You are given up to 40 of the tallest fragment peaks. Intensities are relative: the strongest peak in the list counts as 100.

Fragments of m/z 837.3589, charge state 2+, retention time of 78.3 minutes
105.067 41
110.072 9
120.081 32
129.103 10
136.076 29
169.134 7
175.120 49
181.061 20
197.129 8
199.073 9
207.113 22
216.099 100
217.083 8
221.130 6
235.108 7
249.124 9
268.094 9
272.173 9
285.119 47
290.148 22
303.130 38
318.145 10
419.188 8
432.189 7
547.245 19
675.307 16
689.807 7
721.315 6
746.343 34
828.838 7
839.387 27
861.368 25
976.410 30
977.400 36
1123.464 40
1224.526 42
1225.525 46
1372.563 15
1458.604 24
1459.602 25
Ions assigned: 175.120 -> y(1)+, 290.148 -> y(2)+, 419.188 -> y(3)+, 547.245 -> y(4)+, 675.307 -> y(5)+, 746.343 -> y(6)+, 861.368 -> y(7)+, 976.410 -> y(8)+, 1123.464 -> y(9)+, 1224.526 -> y(10)+, 1458.604 -> y(12)+, 216.099 -> b(2)+, 303.130 -> b(3)+, 199.073 -> b(2)-NH3+, 285.119 -> b(3)-H2O+, 432.189 -> b(4)-H2O+, 828.838 -> p-NH3++, 207.113 -> internal-SF-CO, 221.130 -> internal-FT-CO, 235.108 -> internal-SF, 249.124 -> internal-FT, 120.081 -> immonium F, 1225.525 -> y(10)+ isotope, 1459.602 -> y(12)+ isotope
Proposed peptide: SQSFTFDDAQQEDR, probability 99%
Mods: none
Calculated mass: 1672.6965 Da
Matched intensity: 73%
Cleavages seen: 12 of 13
Protein: Chaperone Ric-8A (RIC8A, Q9NPQ8)
Position in protein: 30-43
Taxon: Homo sapiens
Precursor neutral mass: 1672.703 Da

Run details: Sample origin: Homo sapiens. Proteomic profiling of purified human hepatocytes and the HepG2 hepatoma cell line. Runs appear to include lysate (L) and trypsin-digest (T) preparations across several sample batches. Sample conditions: method: Q Exactive, LC-MS/MS. The technique used to fragment the peptides was HCD.